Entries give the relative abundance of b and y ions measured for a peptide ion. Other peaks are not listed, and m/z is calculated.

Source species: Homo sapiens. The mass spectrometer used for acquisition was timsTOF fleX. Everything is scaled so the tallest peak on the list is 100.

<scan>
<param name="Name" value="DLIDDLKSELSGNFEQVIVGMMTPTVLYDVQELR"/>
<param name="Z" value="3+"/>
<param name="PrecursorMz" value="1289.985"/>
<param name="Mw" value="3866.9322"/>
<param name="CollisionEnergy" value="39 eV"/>
<x>417.246 545.304 572.256 644.373 666.862 717.385 759.400 782.906 813.435 848.426 876.937 902.934 922.463 926.471 952.468 983.013 1009.010 1035.547 1058.544 1087.055 1096.576 1134.615 1142.594 1152.575 1161.098 1218.095 1229.626 1268.619 1286.647 1291.653 1320.164 1332.716 1363.680 1367.669 1417.203 1433.763 1473.746 1555.277 1564.804 1695.844</x>
<rel>20 100 63 32 87 53 78 43 37 41 66 88 49 45 7 8 51 55 89 61 33 19 57 48 52 68 26 62 18 79 34 60 41 41 25 39 49 37 31 18</rel>
<ann>"y3" "y4" "b5" "y5" "y11^2" "y12^2" "y6" "y13^2" "b7" "y14^2" "y15^2" "b16^2" "y7" "y16^2" "b17^2" "y17^2" "b18^2" "y8" "b19^2" "b20^2" "y19^2" "y9" "b10" "b21^2" "y20^2" "b22^2" "b11" "b23^2" "b12" "y22^2" "y23^2" "y11" "y24^2" "b25^2" "b26^2" "y12" "b27^2" "b28^2" "y13" "y14"</ann>
</scan>

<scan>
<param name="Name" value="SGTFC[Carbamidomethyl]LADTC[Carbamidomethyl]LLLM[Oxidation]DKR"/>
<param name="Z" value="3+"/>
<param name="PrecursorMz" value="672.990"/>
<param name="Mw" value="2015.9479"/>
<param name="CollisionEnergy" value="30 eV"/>
<x>246.108 303.214 393.177 418.241 553.208 565.276 583.307 640.820 676.339 678.360 732.881 737.329 791.444 812.896 886.431 904.528 936.954 1064.559 1280.634</x>
<rel>16 25 11 5 32 29 29 30 55 25 42 8 13 76 100 5 4 28 24</rel>
<ann>"b3" "y2" "b4" "y3" "b5" "y4" "y9^2" "y10^2" "y11^2" "y5" "y12^2" "b7" "y6" "y13^2" "y14^2" "y7" "y15^2" "y8" "y10"</ann>
</scan>